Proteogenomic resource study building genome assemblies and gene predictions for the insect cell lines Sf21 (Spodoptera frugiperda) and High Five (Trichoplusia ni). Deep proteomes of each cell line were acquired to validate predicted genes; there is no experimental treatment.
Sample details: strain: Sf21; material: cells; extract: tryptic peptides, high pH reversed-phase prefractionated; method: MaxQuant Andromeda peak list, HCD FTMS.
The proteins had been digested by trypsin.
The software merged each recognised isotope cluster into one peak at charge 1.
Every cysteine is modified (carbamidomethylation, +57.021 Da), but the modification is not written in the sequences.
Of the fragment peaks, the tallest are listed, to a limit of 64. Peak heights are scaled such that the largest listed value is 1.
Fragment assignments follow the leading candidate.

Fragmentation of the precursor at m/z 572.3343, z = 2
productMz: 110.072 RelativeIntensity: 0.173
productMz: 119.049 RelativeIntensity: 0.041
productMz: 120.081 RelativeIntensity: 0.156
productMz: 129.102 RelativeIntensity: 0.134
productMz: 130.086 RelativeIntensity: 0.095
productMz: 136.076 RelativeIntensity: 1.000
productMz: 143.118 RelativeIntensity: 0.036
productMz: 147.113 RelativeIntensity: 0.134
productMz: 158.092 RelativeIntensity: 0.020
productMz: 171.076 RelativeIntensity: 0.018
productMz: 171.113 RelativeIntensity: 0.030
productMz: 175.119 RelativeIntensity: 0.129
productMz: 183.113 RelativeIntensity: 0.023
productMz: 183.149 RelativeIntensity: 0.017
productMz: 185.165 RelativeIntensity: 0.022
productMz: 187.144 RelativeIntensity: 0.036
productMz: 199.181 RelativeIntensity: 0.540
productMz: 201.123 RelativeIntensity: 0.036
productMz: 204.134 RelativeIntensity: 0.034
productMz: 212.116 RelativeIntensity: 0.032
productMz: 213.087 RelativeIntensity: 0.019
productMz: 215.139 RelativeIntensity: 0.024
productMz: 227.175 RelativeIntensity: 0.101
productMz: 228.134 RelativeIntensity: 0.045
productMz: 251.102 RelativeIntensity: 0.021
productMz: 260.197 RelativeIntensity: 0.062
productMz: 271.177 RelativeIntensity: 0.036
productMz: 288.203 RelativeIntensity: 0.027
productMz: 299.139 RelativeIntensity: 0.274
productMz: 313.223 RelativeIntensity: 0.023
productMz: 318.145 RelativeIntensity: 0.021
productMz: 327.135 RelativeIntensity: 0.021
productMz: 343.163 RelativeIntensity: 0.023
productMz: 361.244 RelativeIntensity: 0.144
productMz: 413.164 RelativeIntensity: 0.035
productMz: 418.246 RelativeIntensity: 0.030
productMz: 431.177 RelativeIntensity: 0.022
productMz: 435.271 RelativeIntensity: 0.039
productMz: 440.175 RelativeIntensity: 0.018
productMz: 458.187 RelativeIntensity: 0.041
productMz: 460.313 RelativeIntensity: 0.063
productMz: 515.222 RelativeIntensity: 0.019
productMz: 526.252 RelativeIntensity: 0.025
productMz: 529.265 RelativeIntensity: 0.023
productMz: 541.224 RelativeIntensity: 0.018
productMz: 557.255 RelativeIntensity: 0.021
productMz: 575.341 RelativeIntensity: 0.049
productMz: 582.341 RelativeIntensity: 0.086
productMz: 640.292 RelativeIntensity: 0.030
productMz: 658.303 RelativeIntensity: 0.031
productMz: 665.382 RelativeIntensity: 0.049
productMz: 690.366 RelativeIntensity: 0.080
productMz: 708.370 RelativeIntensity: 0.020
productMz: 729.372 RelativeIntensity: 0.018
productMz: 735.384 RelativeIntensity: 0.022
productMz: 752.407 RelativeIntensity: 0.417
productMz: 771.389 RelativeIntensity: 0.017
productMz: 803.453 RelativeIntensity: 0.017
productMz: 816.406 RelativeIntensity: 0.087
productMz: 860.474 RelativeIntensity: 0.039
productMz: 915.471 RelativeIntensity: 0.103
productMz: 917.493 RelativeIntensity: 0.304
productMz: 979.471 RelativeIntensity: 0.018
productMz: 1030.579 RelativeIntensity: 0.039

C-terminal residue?
K (lysine).

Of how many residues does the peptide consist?
11 residues.

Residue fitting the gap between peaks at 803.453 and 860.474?
They sit 57.021 apart, and that matches glycine (G) (residue mass 57.021).

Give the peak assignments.
129.10 → y1-H2O
130.09 → y1-NH3
147.11 → y1
199.18 → a2
227.18 → b2
228.13 → int. LGG
260.20 → y2
343.16 → int. GGID
361.24 → y3
431.18 → int. DDVT
460.31 → y4
575.34 → y5
690.37 → y6
803.45 → y7
860.47 → y8
917.49 → y9
1030.58 → y10

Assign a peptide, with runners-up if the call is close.
LLGGIDDVTLK
Confidence in the match: 0.99

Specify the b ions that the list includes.
b2.

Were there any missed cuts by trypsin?
Zero missed sites.

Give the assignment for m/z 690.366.
It is y6 at m/z 690.366: the last 6 residues (DDVTLK), charge 1+.